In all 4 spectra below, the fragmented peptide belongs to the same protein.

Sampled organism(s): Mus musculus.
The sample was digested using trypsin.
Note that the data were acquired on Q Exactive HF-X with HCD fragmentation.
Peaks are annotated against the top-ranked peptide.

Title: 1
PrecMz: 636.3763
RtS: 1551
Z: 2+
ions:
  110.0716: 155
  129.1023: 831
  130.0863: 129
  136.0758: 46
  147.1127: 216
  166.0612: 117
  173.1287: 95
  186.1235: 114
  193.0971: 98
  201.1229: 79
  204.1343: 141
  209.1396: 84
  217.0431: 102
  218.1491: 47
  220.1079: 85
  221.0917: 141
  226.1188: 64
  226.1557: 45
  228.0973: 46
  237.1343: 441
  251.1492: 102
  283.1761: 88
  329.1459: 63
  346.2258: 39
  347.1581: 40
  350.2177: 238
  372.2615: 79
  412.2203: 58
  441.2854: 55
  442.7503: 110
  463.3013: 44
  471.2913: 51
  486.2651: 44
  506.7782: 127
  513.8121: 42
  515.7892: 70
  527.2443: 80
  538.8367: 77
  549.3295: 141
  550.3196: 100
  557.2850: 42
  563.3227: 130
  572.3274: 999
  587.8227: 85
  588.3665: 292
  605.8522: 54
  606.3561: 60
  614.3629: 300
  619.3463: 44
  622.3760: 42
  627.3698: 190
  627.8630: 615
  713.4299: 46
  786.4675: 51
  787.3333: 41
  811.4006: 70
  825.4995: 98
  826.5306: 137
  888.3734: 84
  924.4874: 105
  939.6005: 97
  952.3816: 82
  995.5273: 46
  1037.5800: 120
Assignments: 147.1127 = y1; 201.1229 = b2; 486.2651 = b4; 442.7503 = b7^2+; 506.7782 = b8^2+; 563.3227 = b9^2+; 129.1023 = y1-H2O; 130.0863 = y1-NH3; 995.5273 = b8-NH3; 173.1287 = a2; 627.3698 = precursor-H2O^2+; 627.8630 = precursor-NH3^2+
Proposed sequence: TVRERLEQIK (near certain, 98%)

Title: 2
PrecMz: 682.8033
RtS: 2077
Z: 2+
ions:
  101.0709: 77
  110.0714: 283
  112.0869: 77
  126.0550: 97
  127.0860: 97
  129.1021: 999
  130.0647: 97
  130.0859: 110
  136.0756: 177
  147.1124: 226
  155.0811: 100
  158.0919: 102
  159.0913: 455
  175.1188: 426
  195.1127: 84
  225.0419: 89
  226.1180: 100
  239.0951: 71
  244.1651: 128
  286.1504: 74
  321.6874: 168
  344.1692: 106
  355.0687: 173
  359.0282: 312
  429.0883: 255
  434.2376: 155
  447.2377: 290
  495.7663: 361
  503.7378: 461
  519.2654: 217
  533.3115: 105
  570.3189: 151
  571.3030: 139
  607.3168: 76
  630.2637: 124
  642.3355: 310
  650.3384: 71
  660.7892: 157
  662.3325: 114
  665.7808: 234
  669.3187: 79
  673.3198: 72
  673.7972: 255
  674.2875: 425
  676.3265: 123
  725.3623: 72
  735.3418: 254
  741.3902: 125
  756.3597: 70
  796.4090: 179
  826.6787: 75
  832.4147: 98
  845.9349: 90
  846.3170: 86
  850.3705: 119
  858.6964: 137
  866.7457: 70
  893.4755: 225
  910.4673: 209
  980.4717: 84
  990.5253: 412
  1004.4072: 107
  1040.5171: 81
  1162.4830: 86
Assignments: 175.1188 = y1; 519.2654 = y4; 735.3418 = y6; 850.3705 = y7; 503.7378 = y8^2+; 630.2637 = b5; 1004.4072 = b9; 158.0919 = y1-NH3; 344.1692 = y2-NH3; 673.7972 = precursor-H2O^2+; 674.2875 = precursor-NH3^2+; 112.0869 = immonium R-NH3; 159.0913 = immonium W
Proposed sequence: WGDRDSEGTWR (near certain, 99%)

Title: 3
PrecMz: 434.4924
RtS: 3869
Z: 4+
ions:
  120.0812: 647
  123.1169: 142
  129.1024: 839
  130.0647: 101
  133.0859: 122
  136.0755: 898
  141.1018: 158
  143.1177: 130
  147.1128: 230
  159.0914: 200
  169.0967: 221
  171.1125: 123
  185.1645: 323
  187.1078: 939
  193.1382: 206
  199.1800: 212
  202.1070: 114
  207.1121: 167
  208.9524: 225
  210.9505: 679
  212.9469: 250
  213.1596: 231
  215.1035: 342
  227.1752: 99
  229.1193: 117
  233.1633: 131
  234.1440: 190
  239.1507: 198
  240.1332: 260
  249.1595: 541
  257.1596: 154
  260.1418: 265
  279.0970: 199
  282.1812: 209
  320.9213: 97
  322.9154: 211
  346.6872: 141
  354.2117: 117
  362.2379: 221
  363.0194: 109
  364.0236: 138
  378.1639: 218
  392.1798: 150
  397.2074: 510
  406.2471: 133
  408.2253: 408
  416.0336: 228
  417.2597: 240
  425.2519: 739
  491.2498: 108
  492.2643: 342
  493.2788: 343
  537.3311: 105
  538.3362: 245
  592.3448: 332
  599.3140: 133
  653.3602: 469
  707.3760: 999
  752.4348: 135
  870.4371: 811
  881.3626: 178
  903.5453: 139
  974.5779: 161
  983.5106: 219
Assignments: 147.1128 = y1; 234.1440 = y2; 362.2379 = y3; 493.2788 = y4; 592.3448 = y5; 707.3760 = y6; 870.4371 = y7; 983.5106 = y8; 492.2643 = y8^2+; 599.3140 = y10^2+; 257.1596 = b2; 354.2117 = b3; 425.2519 = b4; 538.3362 = b5; 653.3602 = b6; 752.4348 = b7; 129.1024 = y1-H2O; 239.1507 = b2-H2O; 240.1332 = b2-NH3; 169.0967 = b3-NH3^2+; 408.2253 = b4-NH3; 185.1645 = internal-VL-CO; 187.1078 = internal-DV-CO; 213.1596 = internal-VL; 215.1035 = internal-DV; 229.1193 = internal-LD; 260.1418 = internal-MK; 279.0970 = internal-YD; 282.1812 = internal-PAL; 378.1639 = internal-YDV; 392.1798 = internal-LYD; 397.2074 = internal-PALD; 491.2498 = internal-DVLY; 136.0755 = immonium Y
Proposed sequence: KQPALDVLYDVMKSK (near certain, 99%)

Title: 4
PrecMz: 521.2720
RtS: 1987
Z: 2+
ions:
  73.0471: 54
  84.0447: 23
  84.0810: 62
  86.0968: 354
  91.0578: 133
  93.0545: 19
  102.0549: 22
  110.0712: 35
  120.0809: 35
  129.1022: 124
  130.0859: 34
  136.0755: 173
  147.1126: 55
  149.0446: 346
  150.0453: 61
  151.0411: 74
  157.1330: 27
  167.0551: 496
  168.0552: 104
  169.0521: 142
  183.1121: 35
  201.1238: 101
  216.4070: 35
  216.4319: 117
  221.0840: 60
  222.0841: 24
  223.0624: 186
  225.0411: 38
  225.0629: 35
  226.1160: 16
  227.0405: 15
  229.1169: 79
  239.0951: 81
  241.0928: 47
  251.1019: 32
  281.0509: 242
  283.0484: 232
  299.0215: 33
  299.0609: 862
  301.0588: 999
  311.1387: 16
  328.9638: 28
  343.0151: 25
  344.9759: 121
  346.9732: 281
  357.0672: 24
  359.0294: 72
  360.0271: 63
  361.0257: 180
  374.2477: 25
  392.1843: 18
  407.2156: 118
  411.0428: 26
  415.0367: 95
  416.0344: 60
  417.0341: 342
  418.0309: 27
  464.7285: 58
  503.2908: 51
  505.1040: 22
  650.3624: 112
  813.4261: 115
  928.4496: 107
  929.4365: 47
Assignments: 147.1126 = y1; 374.2477 = y3; 503.2908 = y4; 650.3624 = y5; 813.4261 = y6; 407.2156 = y6^2+; 928.4496 = y7; 464.7285 = y7^2+; 229.1169 = b2; 392.1843 = b3; 129.1022 = y1-H2O; 130.0859 = y1-NH3; 201.1238 = a2; 84.0447 = immonium E-H2O; 84.0810 = immonium K-NH3; 86.0968 = immonium L/I; 102.0549 = immonium E; 120.0809 = immonium F; 136.0755 = immonium Y
Proposed sequence: IDYFERAK (near certain, 99%)

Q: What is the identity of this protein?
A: Eukaryotic translation initiation factor 3 subunit A (Eif3a, P23116).

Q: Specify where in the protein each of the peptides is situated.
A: KQPALDVLYDVMKSK (24-38), TVRERLEQIK (635-644), IDYFERAK (695-702), WGDRDSEGTWR (890-900).

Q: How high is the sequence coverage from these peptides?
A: Coverage by residue: 44 of 1344 (3%).